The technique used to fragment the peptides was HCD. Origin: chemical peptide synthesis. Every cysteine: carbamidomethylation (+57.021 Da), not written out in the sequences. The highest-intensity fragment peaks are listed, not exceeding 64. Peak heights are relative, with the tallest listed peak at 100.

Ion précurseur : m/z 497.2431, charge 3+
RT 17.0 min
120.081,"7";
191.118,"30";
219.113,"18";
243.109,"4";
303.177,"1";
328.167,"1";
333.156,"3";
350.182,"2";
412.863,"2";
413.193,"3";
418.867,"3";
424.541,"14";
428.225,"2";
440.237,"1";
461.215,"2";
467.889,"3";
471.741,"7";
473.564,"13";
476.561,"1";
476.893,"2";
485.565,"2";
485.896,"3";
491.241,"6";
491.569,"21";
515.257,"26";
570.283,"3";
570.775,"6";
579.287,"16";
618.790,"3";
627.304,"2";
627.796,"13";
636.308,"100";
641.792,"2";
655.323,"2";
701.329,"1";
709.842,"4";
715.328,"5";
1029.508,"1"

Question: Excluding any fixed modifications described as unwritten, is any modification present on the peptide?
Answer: Modifications to report: none.

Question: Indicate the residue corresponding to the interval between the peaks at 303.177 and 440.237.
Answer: Gap: 137.060 | Match: histidine (H) | Residue mass: 137.059

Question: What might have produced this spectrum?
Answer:
1. AFNQSSSLSQHQR, 0.99

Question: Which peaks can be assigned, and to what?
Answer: 120.081 = imm. F | 191.118 = a2 | 219.113 = b2 | 243.109 = int(NQ) | 303.177 = y2 | 328.167 = y5++ | 333.156 = b3 | 424.541 = y11+++ | 428.225 = y7++ | 440.237 = y3 | 461.215 = b4 | 471.741 = y8++ | 473.564 = y12+++ | 491.241 = parent-H2O+++ | 491.569 = parent-NH3+++ | 515.257 = y9++ | 570.283 = y10-H2O++ | 570.775 = y10-NH3++ | 579.287 = y10++ | 627.304 = y11-H2O++ | 627.796 = y11-NH3++ | 636.308 = y11++ | 655.323 = y5 | 701.329 = y12-NH3++ | 709.842 = y12++ | 1029.508 = y9